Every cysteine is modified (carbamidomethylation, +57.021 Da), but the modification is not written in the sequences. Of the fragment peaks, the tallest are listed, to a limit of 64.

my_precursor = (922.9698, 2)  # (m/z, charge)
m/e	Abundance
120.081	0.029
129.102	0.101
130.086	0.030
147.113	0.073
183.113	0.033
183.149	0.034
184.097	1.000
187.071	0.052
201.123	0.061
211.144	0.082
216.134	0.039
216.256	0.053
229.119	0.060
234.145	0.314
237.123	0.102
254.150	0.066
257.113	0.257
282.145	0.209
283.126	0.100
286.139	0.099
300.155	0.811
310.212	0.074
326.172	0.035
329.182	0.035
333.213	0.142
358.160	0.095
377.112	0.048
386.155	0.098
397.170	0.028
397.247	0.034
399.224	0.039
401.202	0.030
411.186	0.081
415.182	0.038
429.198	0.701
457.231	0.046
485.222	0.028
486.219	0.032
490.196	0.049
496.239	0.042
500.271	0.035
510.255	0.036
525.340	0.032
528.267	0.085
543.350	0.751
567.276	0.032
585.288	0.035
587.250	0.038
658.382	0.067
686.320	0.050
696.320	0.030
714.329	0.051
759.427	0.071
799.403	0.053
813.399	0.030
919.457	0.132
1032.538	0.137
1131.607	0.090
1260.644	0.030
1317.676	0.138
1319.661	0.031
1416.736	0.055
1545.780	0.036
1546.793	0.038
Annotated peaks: y1-H2O+ at 129.102 | y1-NH3+ at 130.086 | y1+ at 147.113 | internal PL-CO at 183.149 | internal GE at 187.071 | internal EV-CO at 201.123 | internal PL at 211.144 | y2-H2O+ at 216.134 | internal EV at 229.119 | y2+ at 234.145 | b2-H2O+ at 282.145 | b2-NH3+ at 283.126 | internal EVG at 286.139 | b2+ at 300.155 | internal PLV at 310.212 | internal DPL at 326.172 | y3+ at 333.213 | internal K(+100.02)E at 358.160 | internal CTD at 377.112 | internal PLVS at 397.247 | internal GEVL at 399.224 | a3+ at 401.202 | b3-H2O+ at 411.186 | internal EVGE at 415.182 | b3+ at 429.198 | internal K(+100.02)EV at 457.231 | internal LCTD at 490.196 | a4+ at 500.271 | b4-H2O+ at 510.255 | y5-H2O+ at 525.340 | b4+ at 528.267 | y5+ at 543.350 | b5-H2O+ at 567.276 | b5+ at 585.288 | y6+ at 658.382 | b6-H2O+ at 696.320 | b6+ at 714.329 | y7+ at 759.427 | b7+ at 813.399 | y8+ at 919.457 | y9+ at 1032.538 | y10+ at 1131.607 | y11+ at 1260.644 | y12+ at 1317.676 | y13+ at 1416.736 | y14+ at 1545.780 | y14+ 13C at 1546.793
Leading candidate: AK(+100.02)EVGEVLCTDPLVSK
Posterior probability: 0.99
Close rivals: none found
Modifications: succinylation on K2
Formula: C79H133N19O29S
Theoretical neutral mass: 1843.9237 Da
Precursor mass error: +0.7 ppm
Intensity explained: 73%
Protein match: Succinate-semialdehyde dehydrogenase, mitochondrial (Aldh5a1, Q8BWF0)
Order not fixed by the main ion series: A1-K2, P12-L13

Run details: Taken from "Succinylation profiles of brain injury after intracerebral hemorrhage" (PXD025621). Derived from Mus musculus. Recorded for this sample: strain: C57BL/6; material: brain tissue; treatment: sham (saline injection); time: 3 days after surgery; extract: succinyllysine-enriched peptides. Digest: trypsin. The measurements used Q Exactive HF as the mass spectrometer and HCD for fragmentation.